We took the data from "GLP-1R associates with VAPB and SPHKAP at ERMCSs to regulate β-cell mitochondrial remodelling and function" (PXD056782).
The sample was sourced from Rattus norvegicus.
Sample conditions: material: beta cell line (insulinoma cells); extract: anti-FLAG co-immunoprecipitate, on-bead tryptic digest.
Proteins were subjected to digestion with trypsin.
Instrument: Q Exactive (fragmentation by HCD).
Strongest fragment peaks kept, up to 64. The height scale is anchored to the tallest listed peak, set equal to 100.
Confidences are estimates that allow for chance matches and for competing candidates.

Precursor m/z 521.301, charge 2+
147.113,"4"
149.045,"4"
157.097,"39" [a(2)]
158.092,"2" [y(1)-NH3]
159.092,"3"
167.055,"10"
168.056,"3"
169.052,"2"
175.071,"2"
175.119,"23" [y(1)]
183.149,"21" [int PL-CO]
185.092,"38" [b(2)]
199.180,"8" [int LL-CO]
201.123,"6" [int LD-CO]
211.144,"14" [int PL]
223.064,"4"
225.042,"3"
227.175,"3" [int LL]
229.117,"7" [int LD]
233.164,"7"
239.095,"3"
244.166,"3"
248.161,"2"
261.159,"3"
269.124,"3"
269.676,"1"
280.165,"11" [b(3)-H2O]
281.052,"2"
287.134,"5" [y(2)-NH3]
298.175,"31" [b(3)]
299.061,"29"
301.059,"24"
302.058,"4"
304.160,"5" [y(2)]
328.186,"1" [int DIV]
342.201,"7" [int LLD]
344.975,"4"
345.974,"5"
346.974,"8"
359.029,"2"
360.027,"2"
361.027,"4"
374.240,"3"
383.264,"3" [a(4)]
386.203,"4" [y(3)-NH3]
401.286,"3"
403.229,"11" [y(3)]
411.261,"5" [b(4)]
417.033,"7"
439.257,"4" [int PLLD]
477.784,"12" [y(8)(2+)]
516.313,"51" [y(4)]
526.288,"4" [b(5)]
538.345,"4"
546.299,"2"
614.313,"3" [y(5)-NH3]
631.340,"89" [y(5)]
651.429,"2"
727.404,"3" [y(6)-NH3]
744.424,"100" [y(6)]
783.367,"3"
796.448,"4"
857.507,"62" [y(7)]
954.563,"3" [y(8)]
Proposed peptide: SPLLDIVER (0.99)
PTMs: none
Backbone bonds with an ion: 8 of 8
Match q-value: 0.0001
Taxon: Rattus norvegicus
Observed mass: 1040.587 Da
Residues whose order the peaks leave open: none